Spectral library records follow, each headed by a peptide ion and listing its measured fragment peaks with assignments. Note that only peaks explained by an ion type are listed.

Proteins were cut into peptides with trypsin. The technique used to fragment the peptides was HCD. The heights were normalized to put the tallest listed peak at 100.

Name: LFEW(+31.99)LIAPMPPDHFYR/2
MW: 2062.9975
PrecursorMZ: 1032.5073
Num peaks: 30
120.0813 7 imm(F)
175.1193 6 y1
227.1754 4 int(LI)
233.1652 12 a2
261.1602 13 b2
277.1185 6 int(FE)
304.1651 4 int(W(+31.99)L-CO)
330.1075 5 int(EW(+31.99)-H2O)
332.1614 9 int(W(+31.99)L)
348.1194 10 int(EW(+31.99))
390.2025 5 b3
443.1949 7 int(EW(+31.99)L-H2O)
445.2451 8 int(W(+31.99)LI)
461.2047 10 int(EW(+31.99)L)
495.1885 20 int(FEW(+31.99))
574.2863 7 int(EW(+31.99)LI)
580.2773 8 y9^2
608.2714 28 b4
622.3102 47 y4
693.3624 16 a5
721.3555 14 b5
914.4175 6 y7-NH3
931.4424 36 y7
1062.4801 5 y8
1142.5134 5 y9-NH3
1159.5370 100 y9
1213.5537 5 y10-NH3
1230.5737 60 y10
1343.6593 21 y11
1456.7354 4 y12
Match probability: 0.90

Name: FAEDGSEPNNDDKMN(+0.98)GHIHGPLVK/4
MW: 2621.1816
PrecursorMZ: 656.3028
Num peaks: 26
110.0716 7 imm(H)
120.0811 100 imm(F)
129.1025 21 y1-H2O
130.0863 9 y1-NH3
147.1129 11 y1
173.0928 10 int(AE-CO)
191.1180 53 a2
199.0716 10 int(SE-H2O)
201.0871 7 int(AE)
217.0821 7 int(SE)
219.1132 33 b2
441.1741 8 int(PNND)
456.3177 6 y4
479.2852 7 y9^2
513.3401 11 y5
556.1996 6 int(PNNDD)
629.6439 18 y17^3
650.3998 18 y6
763.4813 7 y7
838.4159 7 y15^2
895.4377 6 y16^2
930.3646 6 b17^2
935.4579 10 y17-NH3^2
943.9625 40 y17^2
957.5614 8 y9
1203.6294 5 y11
Match probability: 0.98

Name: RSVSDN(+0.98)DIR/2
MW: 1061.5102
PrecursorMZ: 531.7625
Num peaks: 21
112.0876 2 imm(R-NH3)
157.1088 3 y1-H2O
158.0929 4 y1-NH3
175.1194 22 y1
227.1142 3 b2-NH3
271.1770 7 y2-NH3
288.2036 100 y2
403.2307 7 y3
430.2423 2 b4
518.2582 5 y4
522.7599 2 precursor-H2O^2
523.2505 3 precursor-NH3^2
527.2581 1 b5-H2O
528.2423 7 b5-NH3
545.2692 22 b5
643.2694 3 b6-NH3
660.2961 12 b6
757.3124 4 b7-H2O
758.2978 8 b7-NH3
775.3235 48 b7
906.4194 2 y8
Match probability: 0.99